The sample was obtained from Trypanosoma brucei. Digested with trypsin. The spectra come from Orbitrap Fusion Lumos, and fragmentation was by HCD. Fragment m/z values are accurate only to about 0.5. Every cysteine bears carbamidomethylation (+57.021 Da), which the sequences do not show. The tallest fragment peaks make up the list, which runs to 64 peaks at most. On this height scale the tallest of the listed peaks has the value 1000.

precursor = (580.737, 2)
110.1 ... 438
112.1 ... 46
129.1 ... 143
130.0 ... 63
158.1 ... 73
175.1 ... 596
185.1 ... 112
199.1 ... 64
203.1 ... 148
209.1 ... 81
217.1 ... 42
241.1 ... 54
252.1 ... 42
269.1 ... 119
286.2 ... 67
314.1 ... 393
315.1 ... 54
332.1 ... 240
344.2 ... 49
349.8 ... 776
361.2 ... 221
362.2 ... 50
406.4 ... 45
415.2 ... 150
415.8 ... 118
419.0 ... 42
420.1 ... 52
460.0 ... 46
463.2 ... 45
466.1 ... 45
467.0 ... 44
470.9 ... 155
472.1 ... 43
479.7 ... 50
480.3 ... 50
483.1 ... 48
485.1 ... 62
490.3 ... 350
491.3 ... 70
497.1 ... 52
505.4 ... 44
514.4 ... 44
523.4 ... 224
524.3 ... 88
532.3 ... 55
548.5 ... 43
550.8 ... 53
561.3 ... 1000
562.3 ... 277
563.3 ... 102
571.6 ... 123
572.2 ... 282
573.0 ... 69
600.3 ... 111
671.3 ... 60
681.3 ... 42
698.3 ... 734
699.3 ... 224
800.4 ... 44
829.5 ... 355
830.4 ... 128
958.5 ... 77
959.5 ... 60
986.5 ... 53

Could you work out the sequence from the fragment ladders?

Neutral precursor mass: 1159.459 Da, from m/z 580.737 at charge 2+.

y-ion ladder, read starting at the C-terminus, from H2O plus a proton (19.018):
y(n) 361.2: +342.2 = perhaps R + W (order unknown)
y(n) 490.3: +129.1 = E
y(n) 561.3: +71.0 = A
y(n) 698.3: +137.0 = H
y(n) 829.5: +131.2 = M
y(n) 958.5: +129.0 = E
The last y ion falls 202.0 short of MH+, which corresponds to perhaps A + M, or D + S, or T + T (order unknown)

b ladder (N-terminus first), start = proton (1.007):
b2 203.1: +202.1 = perhaps A + M, or D + S, or T + T (order unknown)
b3 332.1: +129.0 = E
b4 463.2: +131.1 = M
b5 600.3: +137.1 = H
b6 671.3: +71.0 = A
b7 800.4: +129.1 = E
b(n) 986.5: +186.1 = perhaps W, or A + D, or E + G, or S + V (order unknown)
Interval from the last b ion to the full peptide (MH+ less H2O): 156.0 = R

Together the steps give [gap 202.1]EMHAE[gap 186.1]R, with each open stretch written as its mass.

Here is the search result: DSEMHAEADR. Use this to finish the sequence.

Gap 202.1 -> DS (202.059)
Gap 186.1 -> AD (186.064)
Calculated mass 1159.456 Da; observed 1159.459 Da.

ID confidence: high
Matched peaks:
561.3: y5
349.8: y6^2
698.3: y6
175.1: y1 or a2
110.1: imm H
314.1: b3-H2O
829.5: y7
490.3: y4
562.3: y5+i
332.1: b3
699.3: y6+i
523.4: y9^2
361.2: y3
470.9: y8-H2O^2
415.2: y7^2
203.1: b2
830.4: y7+i
571.6: prec-H2O^2
185.1: b2-H2O
600.3: b5
958.5: y8
158.1: y1-NH3
491.3: y4+i
671.3: b6
959.5: y8+i
986.5: b9
362.2: y3+i
344.2: y3-NH3
463.2: b4
800.4: b7
681.3: y6-NH3